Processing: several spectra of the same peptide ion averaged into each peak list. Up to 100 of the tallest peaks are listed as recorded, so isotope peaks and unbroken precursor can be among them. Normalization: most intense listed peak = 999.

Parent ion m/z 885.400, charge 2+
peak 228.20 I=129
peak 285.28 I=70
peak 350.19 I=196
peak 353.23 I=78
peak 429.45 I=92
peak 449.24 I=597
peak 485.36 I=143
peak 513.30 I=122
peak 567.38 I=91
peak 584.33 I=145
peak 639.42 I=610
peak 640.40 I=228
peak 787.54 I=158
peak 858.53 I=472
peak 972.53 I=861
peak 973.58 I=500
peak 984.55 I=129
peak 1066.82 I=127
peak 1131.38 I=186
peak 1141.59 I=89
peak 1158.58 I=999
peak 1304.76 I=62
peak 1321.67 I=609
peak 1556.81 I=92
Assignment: DVYAYWDAFHPTER (90%)
Chemical formula: C83H108N20O24; Intensity explained: 80%; Bonds covered: 6 of 13; Order not shown by the fragments: D1-A4, H10-R14
Peak identities: 350.19 a3, 429.45 y7++, 449.24 b4, 485.36 y4-NH3, 584.33 a5, 639.42 y5, 640.40 y5 isotope, 972.53 y8, 973.58 y8 isotope, 984.55 b8, 1131.38 b9, 1141.59 y9-NH3, 1158.58 y9, 1304.76 y10-NH3, 1321.67 y10

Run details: Taxon: Zea mays. Acquired with HCD fragmentation. The fragment scans are low resolution (about ±0.5 m/z).